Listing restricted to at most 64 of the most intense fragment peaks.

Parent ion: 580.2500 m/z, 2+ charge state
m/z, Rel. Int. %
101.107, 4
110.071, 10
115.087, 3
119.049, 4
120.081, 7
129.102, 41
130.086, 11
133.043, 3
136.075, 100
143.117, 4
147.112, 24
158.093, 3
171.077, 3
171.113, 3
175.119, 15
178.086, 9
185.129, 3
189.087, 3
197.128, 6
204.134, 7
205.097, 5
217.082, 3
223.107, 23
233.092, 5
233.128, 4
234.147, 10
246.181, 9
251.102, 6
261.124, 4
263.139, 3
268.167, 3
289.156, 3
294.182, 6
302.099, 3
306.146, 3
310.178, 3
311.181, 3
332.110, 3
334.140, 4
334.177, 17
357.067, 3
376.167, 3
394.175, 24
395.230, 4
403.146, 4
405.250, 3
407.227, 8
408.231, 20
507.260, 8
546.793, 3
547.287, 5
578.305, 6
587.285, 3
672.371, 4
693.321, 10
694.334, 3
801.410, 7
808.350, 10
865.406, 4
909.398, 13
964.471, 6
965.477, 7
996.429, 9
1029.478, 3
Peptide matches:
#1 YSTDDAIC[Carbamidomethyl]SK, 0.99
PTMs: carbamidomethylation on C8 | Formula: C47H74N12O20S | Share of listed intensity explained: 60% | Backbone bonds with an ion: 8 of 9 | Precursor neutral mass: 1158.485 Da
Labelled peaks: 101.11 imm K, 129.10 y1-H2O, 130.09 y1-NH3, 133.04 imm C(cam), 136.08 imm Y, 147.11 y1, 171.08 internal-ST-H2O, 185.13 internal-AI, 189.09 internal-ST, 217.08 internal-TD, 223.11 a2, 233.09 b2-H2O, 234.15 y2, 251.10 b2, 302.10 internal-DDA, 332.11 internal-TDD, 334.14 b3-H2O, 376.17 y3-H2O, 394.18 y3, 403.15 internal-TDDA, 507.26 y4, 693.32 y6, 808.35 y7, 909.40 y8, 996.43 y9

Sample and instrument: Derived from Homo sapiens. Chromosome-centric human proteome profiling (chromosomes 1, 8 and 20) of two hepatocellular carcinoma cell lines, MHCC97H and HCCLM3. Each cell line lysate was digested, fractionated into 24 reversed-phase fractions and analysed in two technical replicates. Recorded for this sample: run type: fraction series; strain: HCCLM3; material: cells; health: hepatocellular carcinoma; method: Q Exactive, data-dependent LC-MS/MS. Ions fragmented via HCD.